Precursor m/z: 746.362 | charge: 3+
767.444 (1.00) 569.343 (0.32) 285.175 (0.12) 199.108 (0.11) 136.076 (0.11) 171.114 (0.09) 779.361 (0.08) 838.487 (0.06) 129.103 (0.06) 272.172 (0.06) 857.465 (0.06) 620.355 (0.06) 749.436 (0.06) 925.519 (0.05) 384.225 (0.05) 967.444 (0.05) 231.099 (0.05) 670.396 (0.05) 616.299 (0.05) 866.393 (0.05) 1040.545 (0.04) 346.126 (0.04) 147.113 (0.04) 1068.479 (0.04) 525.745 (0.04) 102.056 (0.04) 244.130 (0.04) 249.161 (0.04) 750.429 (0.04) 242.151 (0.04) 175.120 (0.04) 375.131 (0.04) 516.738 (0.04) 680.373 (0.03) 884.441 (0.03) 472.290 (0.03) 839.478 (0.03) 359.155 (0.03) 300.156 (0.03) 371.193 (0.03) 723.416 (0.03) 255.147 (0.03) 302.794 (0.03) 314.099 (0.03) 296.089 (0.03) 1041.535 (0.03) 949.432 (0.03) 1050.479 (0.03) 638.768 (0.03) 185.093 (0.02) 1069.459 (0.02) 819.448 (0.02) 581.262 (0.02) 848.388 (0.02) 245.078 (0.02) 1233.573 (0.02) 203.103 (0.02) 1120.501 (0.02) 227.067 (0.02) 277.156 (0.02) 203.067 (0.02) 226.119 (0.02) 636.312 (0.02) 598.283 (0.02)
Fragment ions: 102.056 imm. E, 136.076 imm. Y, 171.114 internal-PT-CO, 175.120 y1, 185.093 internal-PS, 199.108 internal-PT, 203.067 internal-DS, 203.103 internal-TT, 226.119 b3-H2O, 227.067 internal-ED-H2O, 231.099 internal-TE, 244.130 b3, 245.078 internal-ED, 255.147 y2-NH3, 272.172 y2, 285.175 y5++, 346.126 internal-TED, 359.155 b4, 384.225 y7++, 472.290 y4, 525.745 b10-H2O++, 569.343 y5, 598.283 b6-H2O, 616.299 b6, 670.396 y6, 749.436 y7-H2O, 767.444 y7, 779.361 b7, 838.487 y8, 848.388 b8-H2O, 866.393 b8, 925.519 y9, 949.432 b9-H2O, 967.444 b9, 1040.545 y10, 1050.479 b10-H2O, 1068.479 b10
Rank 1: SGVDKEYSTTEDSAPTPSLPR (confidence 99%)
Modifications: none | Elemental formula: C94H149N25O38 | Calculated monoisotopic mass: 2236.0495 Da | Cleavages seen: 16 of 20 | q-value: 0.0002 | Neutral mass: 2236.064 Da | Residues the ladder does not order: S1-V3, K5-E6, S18-L19

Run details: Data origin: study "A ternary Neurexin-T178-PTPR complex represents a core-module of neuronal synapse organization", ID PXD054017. Species listed for the study: Mus musculus and Rattus norvegicus. Multi-epitope affinity purifications with many antibodies against synaptic proteins, using solubilized mouse brain membranes, were analysed by label-free MS to map trans-synaptic protein networks; IgG and target-knockout APs serve as negative controls. Knockdown of the tetraspanin T178B in cultured neurons tested its role in the Neurexin-T178-PTPR core module. Digestion enzyme: trypsin. Precursors were fragmented using HCD.